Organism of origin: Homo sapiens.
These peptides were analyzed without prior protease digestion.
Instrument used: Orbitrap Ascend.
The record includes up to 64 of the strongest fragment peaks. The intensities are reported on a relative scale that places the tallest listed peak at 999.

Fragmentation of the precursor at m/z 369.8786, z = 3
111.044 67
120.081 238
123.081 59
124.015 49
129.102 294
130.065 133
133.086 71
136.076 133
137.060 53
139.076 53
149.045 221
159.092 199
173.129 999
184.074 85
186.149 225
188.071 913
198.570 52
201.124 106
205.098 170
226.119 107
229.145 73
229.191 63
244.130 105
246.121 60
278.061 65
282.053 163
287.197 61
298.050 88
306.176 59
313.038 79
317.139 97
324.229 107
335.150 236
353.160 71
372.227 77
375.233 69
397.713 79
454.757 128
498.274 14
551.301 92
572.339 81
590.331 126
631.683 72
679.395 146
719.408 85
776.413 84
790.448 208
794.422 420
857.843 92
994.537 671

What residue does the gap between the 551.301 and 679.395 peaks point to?
Gap: 128.094 | Match: lysine (K) | Residue mass: 128.095

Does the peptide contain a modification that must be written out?
Modifications to report: none.

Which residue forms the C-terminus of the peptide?
Tryptophan, W.

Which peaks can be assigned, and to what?
205.098 [y1 +W] | 551.301 [y4 +KFA] | 679.395 [y5 +K] | 794.422 [y6 +D] | 397.713 [y6++] | 994.537 [y8 +SL] | 201.124 [b2 +IS] | 776.413 [y6-H2O] | 173.129 [a2] | 244.130 [int(DK)] | 372.227 [int(DKK)] | 120.081 [immonium F] | 159.092 [immonium W]

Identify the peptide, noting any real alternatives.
{"ISLDKKFAW": 0.99}

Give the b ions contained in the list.
b2.

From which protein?
Macrophage mannose receptor 1 (MRC1, P22897), residues 866 to 874.

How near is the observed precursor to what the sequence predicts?
Calc. m/z 369.8781, error +1.4 ppm.

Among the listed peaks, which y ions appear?
y1, y4, y5, y6 and y8.